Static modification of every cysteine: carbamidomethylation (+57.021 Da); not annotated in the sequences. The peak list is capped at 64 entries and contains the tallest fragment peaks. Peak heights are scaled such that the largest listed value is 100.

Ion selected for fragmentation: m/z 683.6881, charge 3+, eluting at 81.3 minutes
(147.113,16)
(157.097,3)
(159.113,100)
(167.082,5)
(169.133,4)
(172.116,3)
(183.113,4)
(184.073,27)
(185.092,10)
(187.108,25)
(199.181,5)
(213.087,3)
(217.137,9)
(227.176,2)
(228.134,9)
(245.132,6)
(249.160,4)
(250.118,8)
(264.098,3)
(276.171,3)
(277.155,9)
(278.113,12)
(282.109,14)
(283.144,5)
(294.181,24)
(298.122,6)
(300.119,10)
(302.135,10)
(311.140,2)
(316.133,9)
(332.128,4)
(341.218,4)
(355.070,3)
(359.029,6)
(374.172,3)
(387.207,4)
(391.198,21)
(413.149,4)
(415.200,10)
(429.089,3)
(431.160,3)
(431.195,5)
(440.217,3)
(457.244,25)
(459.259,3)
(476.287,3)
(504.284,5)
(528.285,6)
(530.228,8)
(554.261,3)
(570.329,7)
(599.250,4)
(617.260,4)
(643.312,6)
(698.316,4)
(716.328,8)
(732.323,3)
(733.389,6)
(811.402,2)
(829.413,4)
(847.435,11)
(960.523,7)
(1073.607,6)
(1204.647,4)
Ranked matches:
* SVDPSMVLM[+15.9949]LLNYLYFK (high)
Modifications: oxidation on M9
Intensity explained: 79%
Neutral mass: 2048.042 Da
Peak identities:
ion	m/z
y1+	147.113
y2+	294.181
y3+	457.244
y4+	570.329
y5+	733.389
y6+	847.435
y7+	960.523
y8+	1073.607
b2+	187.108
b3+	302.135
b6+	617.260
b7+	716.328
b8+	829.413
y2-H2O+	276.171
y2-NH3+	277.155
y3-NH3+	440.217
b6-H2O+	599.250
b7-H2O+	698.316
b8-H2O+	811.402
a2+	159.113
PS-CO internal	157.097
PS-H2O internal	167.082
PS internal	185.092
LL-CO internal	199.181
DP internal	213.087
LL internal	227.176
LN internal	228.134
NY-CO internal	250.118
NY internal	278.113
DPS-H2O internal	282.109
YF-CO internal	283.144
PSM-H2O internal	298.122
DPS internal	300.119
YF internal	311.140
PSM internal	316.133
LLN internal	341.218
LNY internal	391.198
PSMV internal	415.200
DPSM internal	431.160
LLNY internal	504.284
PSMVL internal	528.285
NYLY internal	554.261

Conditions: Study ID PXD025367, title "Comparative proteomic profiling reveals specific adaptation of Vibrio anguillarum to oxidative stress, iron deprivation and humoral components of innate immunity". Recorded for this sample: organism: Vibrio anguillarum. Proteins were cut into peptides with trypsin. Fragmentation: HCD; instrument: Q Exactive.